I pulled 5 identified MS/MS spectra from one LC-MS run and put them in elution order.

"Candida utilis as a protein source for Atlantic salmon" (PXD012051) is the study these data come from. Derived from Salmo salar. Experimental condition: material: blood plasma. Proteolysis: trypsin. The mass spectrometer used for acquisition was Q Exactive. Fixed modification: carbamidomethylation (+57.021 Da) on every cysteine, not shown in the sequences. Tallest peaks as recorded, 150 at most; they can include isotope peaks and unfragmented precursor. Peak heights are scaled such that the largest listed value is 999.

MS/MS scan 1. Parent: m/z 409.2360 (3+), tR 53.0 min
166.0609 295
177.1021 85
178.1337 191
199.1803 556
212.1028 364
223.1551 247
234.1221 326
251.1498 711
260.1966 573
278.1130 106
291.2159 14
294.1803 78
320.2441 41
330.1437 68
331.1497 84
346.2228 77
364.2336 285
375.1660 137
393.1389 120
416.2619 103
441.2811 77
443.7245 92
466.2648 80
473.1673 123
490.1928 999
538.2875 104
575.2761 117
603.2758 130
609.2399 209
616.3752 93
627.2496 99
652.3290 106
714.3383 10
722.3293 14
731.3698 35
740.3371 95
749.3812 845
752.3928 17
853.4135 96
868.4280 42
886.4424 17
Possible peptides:
  LILHPNYDIK, probability 99%
Cleavages seen: 5 of 9 | Order not shown by the fragments: Y7-D8, I9-K10
Peak annotations: 199.1803 = a2 | 260.1966 = y2 | 364.2336 = int(ILH) | 375.1660 = int(PNY) | 393.1389 = int(NYD) | 443.7245 = y7^2 | 490.1928 = int(PNYD) | 538.2875 = y4 | 603.2758 = int(PNYDI) | 652.3290 = y5 | 731.3698 = y6-H2O | 749.3812 = y6 | 868.4280 = y7-H2O | 886.4424 = y7

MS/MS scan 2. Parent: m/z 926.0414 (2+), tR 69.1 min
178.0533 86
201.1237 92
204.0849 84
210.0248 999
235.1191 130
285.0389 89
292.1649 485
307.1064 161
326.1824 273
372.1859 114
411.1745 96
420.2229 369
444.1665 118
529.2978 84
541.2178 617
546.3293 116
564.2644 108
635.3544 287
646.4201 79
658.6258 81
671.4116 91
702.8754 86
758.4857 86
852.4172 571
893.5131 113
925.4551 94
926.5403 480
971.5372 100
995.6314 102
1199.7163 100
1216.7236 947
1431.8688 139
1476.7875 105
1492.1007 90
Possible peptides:
  YKQSKPILYALSNVVK, probability 90%
Cleavages seen: 5 of 15 | Order not shown by the fragments: Y1-K2, S4-K5, P6-L8, Y9-L11, S12-K16
Peak annotations: 292.1649 = b2 | 420.2229 = b3 | 529.2978 = y5-NH3 | 546.3293 = y5 | 635.3544 = b5 | 671.4116 = int(PILYAL) | 893.5131 = y8 | 1199.7163 = y11-NH3 | 1216.7236 = y11 | 1431.8688 = y13

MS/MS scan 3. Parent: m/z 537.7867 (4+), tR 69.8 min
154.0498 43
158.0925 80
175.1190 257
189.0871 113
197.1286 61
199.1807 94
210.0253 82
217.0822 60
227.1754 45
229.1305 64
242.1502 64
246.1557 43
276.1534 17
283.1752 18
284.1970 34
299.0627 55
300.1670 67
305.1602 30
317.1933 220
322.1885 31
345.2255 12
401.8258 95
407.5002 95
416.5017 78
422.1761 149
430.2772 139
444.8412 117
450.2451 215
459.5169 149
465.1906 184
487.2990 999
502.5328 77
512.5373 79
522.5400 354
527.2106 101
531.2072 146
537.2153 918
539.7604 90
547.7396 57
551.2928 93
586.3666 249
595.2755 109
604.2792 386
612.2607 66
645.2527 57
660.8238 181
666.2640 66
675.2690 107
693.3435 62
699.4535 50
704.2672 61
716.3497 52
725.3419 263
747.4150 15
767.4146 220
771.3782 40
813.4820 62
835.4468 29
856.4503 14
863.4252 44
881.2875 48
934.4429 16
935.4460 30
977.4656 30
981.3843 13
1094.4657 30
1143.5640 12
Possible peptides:
  LLGAHM[Oxidation]SHNTELEIVGLAAR, probability 99%
Cleavages seen: 14 of 19 | Order not shown by the fragments: A4-H8
Peak annotations: 158.0925 = y1-NH3 | 175.1190 = y1 | 199.1807 = a2 | 227.1754 = b2 | 229.1305 = y2-NH3 | 242.1502 = int(LGA) | 246.1557 = y2 | 284.1970 = b3 | 300.1670 = y3-NH3 | 317.1933 = y3 | 430.2772 = y4 | 487.2990 = y5 | 539.7604 = b10^2 | 586.3666 = y6 | 595.2755 = b11-H2O^2 | 604.2792 = b11^2 | 660.8238 = b12^2 | 699.4535 = y7 | 725.3419 = b13^2 | 863.4252 = b8 | 977.4656 = b9

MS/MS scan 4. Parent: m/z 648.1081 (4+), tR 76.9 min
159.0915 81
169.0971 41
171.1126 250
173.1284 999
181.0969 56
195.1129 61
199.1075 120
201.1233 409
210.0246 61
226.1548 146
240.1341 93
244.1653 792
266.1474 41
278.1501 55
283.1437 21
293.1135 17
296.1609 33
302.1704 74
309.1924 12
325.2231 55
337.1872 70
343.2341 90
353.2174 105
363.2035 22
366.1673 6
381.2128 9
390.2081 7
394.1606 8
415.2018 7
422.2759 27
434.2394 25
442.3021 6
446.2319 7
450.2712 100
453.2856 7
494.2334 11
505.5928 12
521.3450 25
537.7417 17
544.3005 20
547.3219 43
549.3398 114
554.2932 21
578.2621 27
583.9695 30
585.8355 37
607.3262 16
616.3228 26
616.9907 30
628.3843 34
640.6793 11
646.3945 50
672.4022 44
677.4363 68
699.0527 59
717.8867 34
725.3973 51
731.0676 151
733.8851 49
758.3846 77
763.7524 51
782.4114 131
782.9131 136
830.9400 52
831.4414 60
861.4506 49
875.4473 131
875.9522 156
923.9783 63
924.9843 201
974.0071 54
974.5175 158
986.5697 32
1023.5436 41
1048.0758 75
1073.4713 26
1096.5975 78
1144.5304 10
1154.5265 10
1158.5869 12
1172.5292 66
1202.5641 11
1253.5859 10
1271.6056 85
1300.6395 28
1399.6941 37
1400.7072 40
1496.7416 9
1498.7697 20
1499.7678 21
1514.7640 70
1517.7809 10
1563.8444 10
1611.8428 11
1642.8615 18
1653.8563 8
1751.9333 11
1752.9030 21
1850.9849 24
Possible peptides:
  TVTPPPAALVKPGTTHTYEWVVPK, probability 90%
Cleavages seen: 10 of 23 | Order not shown by the fragments: T1-V2, P5-V10, P12-T15, H16-E19, P23-K24
Peak annotations: 159.0915 = W immonium | 169.0971 = int(PA) | 171.1126 = int(TP-CO) | 173.1284 = a2 | 181.0969 = int(TP-H2O) | 195.1129 = int(PP) | 199.1075 = int(TP) | 201.1233 = b2 | 226.1548 = y2-H2O | 240.1341 = int(PAA) | 244.1653 = y2 | 266.1474 = int(PPA) | 278.1501 = int(TPP-H2O) | 293.1135 = int(YE) | 296.1609 = int(TPP) | 302.1704 = b3 | 325.2231 = y3-H2O | 337.1872 = int(PPAA) | 343.2341 = y3 | 353.2174 = int(PAAL) | 363.2035 = int(PPPA) | 381.2128 = b4-H2O | 394.1606 = int(TYE) | 434.2394 = int(PPPAA) | 442.3021 = y4 | 450.2712 = int(PPAAL) | 494.2334 = int(PGTTH) | 505.5928 = y13^3 | 547.3219 = int(PPPAAL) | 549.3398 = int(PPAALV) | 578.2621 = int(YEWV) | 628.3843 = y5 | 731.0676 = y20^3 | 1158.5869 = y9 | 1399.6941 = y12-H2O | 1400.7072 = y12-H2O+i | 1496.7416 = y13-H2O | 1514.7640 = y13 | 1642.8615 = y14

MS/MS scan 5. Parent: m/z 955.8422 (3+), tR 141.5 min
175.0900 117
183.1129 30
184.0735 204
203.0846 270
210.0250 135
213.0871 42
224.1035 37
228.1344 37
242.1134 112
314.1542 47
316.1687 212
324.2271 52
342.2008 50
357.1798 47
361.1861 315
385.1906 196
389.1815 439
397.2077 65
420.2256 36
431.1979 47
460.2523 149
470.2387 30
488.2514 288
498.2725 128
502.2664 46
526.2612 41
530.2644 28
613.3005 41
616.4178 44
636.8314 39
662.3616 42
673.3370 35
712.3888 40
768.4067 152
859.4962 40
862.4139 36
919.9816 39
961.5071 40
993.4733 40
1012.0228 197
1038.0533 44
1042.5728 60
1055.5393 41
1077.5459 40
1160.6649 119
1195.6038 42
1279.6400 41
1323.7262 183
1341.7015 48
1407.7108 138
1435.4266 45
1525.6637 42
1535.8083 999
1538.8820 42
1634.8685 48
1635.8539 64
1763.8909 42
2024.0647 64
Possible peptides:
  MAILDVSLPSGFVPDYTSLNELLSRK, probability 90%
Cleavages seen: 10 of 25 | Order not shown by the fragments: M1-A2, L4-L8, P9-S10, G11-F12, P14-D15, T17-L19, N20-E21, L22-K26
Peak annotations: 175.0900 = a2 | 203.0846 = b2 | 213.0871 = int(PD) | 224.1035 = int(PSG-H2O) | 228.1344 = int(LN) | 242.1134 = int(PSG) | 316.1687 = b3 | 342.2008 = int(ILD) | 389.1815 = int(PSGF) | 488.2514 = int(PSGFV) | 526.2612 = b5-H2O | 616.4178 = y5 | 662.3616 = y11^2 | 768.4067 = y13^2 | 859.4962 = y7 | 919.9816 = y16^2 | 1012.0228 = y18^2 | 1042.5728 = y9-NH3 | 1160.6649 = y10 | 1323.7262 = y11 | 1535.8083 = y13 | 1634.8685 = y14